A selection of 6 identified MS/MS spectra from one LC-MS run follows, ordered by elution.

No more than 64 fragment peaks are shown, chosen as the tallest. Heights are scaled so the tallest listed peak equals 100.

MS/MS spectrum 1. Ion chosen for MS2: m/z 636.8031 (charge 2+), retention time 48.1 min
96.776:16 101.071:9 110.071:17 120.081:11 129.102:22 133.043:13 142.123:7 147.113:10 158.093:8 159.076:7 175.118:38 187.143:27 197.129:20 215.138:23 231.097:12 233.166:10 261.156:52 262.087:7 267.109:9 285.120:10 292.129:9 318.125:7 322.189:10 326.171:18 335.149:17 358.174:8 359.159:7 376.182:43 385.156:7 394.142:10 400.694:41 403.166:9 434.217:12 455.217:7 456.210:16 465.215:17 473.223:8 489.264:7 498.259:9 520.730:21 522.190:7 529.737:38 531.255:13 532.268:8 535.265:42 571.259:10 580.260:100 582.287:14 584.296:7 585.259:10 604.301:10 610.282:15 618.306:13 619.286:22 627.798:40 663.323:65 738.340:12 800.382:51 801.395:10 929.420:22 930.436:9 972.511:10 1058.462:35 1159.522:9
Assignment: ITEEHQTVC(+57.02)R
Posterior probability: 99%
Ion assignments: imm(Q) (101.071), imm(H) (110.071), imm(C(cam)) (133.043), y1-NH3 (158.093), y1 (175.118), a2 (187.143), b2-H2O (197.129), b2 (215.138), int. TE (231.097), int. EH (267.109), y2-NH3 (318.125), b3-H2O (326.171), y2 (335.149), y6²⁺ (400.694), y3 (434.217), b4-H2O (455.217), y7-H2O²⁺ (456.210), y7²⁺ (465.215), b4 (473.223), y8-H2O²⁺ (520.730), y8²⁺ (529.737), y4 (535.265), y9-H2O²⁺ (571.259), y9²⁺ (580.260), a5 (582.287), b5 (610.282), parent-H2O²⁺ (627.798), y5 (663.323), b6 (738.340), y6 (800.382), y7 (929.420), y8 (1058.462), y9 (1159.522)

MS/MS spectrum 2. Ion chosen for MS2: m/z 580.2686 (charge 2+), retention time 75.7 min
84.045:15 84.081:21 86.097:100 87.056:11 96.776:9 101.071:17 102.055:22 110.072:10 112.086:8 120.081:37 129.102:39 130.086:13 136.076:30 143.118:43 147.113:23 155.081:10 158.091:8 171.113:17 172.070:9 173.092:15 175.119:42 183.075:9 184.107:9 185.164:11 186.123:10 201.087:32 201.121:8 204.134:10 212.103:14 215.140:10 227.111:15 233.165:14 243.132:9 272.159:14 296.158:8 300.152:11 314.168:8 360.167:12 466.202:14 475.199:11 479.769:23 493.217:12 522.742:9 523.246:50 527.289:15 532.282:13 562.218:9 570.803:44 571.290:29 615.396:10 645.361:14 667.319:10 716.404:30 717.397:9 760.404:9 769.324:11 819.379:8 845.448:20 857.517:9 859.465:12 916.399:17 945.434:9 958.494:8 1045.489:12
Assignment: SRFFESC(+57.02)AR
Posterior probability: 90%
Ion assignments: imm(E-H2O) (84.045), imm(E) (102.055), imm(R-NH3) (112.086), imm(F) (120.081), y1-NH3 (158.091), y1 (175.119), b2-NH3 (227.111), y4 (493.217), b5 (667.319), y6 (769.324), y7 (916.399)

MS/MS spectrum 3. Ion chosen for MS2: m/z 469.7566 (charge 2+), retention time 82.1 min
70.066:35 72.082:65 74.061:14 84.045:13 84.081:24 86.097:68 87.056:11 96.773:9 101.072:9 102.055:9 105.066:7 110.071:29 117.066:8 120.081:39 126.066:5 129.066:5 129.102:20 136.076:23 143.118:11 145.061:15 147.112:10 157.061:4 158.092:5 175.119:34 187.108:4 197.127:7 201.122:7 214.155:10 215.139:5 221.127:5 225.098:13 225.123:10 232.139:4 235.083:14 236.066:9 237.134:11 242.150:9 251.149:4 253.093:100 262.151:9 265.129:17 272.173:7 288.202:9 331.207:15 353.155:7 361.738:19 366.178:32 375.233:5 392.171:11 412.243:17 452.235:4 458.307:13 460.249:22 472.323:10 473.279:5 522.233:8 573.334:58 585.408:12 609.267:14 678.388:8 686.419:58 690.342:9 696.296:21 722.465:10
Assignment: DHLLEVGR
Posterior probability: 99%
Ion assignments: imm(V) (72.082), imm(E-H2O) (84.045), imm(L/I) (86.097), imm(E) (102.055), imm(H) (110.071), y1-NH3 (158.092), y1 (175.119), a2 (225.098), y2 (232.139), b2-H2O (235.083), int. HL (251.149), b2 (253.093), y3 (331.207), b3 (366.178), y7²⁺ (412.243), y4 (460.249), y5 (573.334), y6 (686.419)

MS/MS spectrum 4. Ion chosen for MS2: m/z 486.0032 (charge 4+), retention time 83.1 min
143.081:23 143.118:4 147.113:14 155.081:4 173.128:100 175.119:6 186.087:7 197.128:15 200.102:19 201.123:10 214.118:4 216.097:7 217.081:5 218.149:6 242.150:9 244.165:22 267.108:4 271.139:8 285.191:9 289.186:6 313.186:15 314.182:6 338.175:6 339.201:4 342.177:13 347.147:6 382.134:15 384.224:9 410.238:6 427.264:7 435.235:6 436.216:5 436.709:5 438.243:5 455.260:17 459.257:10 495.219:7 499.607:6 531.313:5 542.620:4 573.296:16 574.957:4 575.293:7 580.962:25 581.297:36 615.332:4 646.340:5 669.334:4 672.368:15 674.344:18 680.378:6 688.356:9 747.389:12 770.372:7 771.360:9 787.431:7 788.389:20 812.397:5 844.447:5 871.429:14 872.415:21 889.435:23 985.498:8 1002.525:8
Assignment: SIDEHIQKDKTDIEAAK
Posterior probability: 99%
Ion assignments: y1 (147.113), a2 (173.128), b2 (201.123), y2 (218.149), y3 (289.186), int. DEH (382.134), y8²⁺ (438.243), int. IDEH (495.219), y13³⁺ (499.607), y5 (531.313), y14³⁺ (542.620), b15³⁺ (575.293), y15³⁺ (580.962), y15³⁺ M+1 (581.297), y6 (646.340), y12²⁺ (680.378), y7 (747.389), b16-NH3²⁺ (889.435)
Probable co-eluting peptide: AAAGALITNTNSQPK, charge 3, m/z 486.26; its peaks: b2 (143.081), b3 (214.118), y2 (244.165), b4 (271.139), b5 (342.177), b6 (455.260), y4 (459.257), y5 (573.296), y6 (674.344), y7 (788.389), y9 (1002.525)

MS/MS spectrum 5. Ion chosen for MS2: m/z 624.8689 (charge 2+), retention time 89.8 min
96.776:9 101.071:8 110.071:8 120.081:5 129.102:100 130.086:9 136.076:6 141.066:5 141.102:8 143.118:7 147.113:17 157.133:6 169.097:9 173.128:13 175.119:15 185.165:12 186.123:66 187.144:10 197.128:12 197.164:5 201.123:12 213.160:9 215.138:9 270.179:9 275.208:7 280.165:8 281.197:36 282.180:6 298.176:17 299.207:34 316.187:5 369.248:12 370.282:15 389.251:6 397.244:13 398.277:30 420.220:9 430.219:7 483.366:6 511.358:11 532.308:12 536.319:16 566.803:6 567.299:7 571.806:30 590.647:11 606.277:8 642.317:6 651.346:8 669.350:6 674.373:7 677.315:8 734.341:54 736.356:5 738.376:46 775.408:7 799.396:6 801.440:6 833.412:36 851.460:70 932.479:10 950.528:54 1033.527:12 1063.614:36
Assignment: GKLVLSDFNKK
Posterior probability: 99%
Ion assignments: imm(F) (120.081), y1-H2O (129.102), y1-NH3 (130.086), y1 (147.113), b2-NH3 (169.097), int. LS-CO (173.128), int. LV-CO (185.165), b2 (186.123), int. LS (201.123), int. LV (213.160), y2 (275.208), b3-H2O (281.197), b3-NH3 (282.180), b3 (299.207), a4 (370.282), y3 (389.251), b4 (398.277), a5 (483.366), b5 (511.358), y9²⁺ (532.308), y4 (536.319), y5 (651.346), y6 (738.376), y7 (851.460), y8 (950.528), y9 (1063.614)

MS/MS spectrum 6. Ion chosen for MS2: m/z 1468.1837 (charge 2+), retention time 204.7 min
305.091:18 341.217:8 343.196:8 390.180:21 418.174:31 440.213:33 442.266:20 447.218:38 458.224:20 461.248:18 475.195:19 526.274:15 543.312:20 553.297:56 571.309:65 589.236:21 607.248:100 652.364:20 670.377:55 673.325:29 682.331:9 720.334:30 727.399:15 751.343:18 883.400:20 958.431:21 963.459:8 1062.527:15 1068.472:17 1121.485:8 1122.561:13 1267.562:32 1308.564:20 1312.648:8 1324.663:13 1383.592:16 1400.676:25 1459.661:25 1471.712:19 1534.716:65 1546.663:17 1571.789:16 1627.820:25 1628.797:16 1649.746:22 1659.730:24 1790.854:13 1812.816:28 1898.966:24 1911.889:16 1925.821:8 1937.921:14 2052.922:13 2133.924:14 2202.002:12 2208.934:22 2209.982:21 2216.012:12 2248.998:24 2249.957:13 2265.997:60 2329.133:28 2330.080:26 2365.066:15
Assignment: EVTAGLVGPDAGKEM(+15.99)GVYFDYIC(+57.02)SGLGN
Posterior probability: 99%
Ion assignments: int. C(+57.02)SG (305.091), int. AGLV (341.217), int. TAGL (343.196), int. IC(+57.02)SG (418.174), b5-H2O (440.213), y5 (447.218), b5 (458.224), a6 (543.312), b6-H2O (553.297), b6 (571.309), y6-H2O (589.236), y6 (607.248), b7-H2O (652.364), b7 (670.377), y7 (720.334), b8 (727.399), y8 (883.400), y11 (1308.564), b14 (1324.663), parent-NH3²⁺ (1459.661), b15 (1471.712), b17 (1627.820), b18 (1790.854), y17 (1925.821), b19 (1937.921), b20 (2052.922), y20 (2208.934), b21 (2216.012), y21 (2265.997), b22 (2329.133), y22 (2365.066)

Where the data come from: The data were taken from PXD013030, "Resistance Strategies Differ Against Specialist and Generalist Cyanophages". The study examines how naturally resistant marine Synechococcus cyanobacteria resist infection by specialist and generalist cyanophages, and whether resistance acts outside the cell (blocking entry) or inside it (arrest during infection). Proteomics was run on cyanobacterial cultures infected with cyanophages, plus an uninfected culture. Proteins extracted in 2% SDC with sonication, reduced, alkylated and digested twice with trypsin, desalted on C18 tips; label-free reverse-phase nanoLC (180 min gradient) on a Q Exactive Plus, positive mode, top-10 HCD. Conditions of this sample: organism: Synechococcus; treatment: cyanophage infection. Proteolysis: trypsin. The data were collected using HCD fragmentation.